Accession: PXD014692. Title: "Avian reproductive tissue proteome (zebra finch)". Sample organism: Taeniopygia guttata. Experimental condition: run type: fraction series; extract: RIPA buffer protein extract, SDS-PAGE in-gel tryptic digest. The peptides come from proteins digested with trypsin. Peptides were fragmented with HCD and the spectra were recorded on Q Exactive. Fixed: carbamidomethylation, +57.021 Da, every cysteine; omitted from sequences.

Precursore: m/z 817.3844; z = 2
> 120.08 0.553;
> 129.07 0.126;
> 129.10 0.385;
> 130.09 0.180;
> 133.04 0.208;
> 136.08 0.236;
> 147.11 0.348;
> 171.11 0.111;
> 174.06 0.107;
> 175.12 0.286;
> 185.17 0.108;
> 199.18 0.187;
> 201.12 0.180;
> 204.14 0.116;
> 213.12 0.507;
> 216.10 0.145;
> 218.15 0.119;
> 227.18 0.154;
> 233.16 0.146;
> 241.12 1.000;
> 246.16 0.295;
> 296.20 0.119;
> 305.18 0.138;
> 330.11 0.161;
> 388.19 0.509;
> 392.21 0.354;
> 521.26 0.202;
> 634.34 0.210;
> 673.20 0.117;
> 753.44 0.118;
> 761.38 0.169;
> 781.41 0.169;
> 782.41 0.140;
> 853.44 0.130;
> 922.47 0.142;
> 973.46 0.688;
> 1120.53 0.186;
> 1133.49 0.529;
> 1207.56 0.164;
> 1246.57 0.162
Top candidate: [+26.0157]-DVFICPDASLEDAR
Confidence: 0.75
Alternative assignments: n/a
Observed mass: 1632.754 Da
Fragment matches: y1 175.12 | y2 246.16 | y7 761.38 | y9 973.46 | y10 1133.49 | y11 1246.57 | b2 241.12 | b3 388.19 | a2 213.12 | internal SL 201.12 | imm. F 120.08 | imm. C(cam) 133.04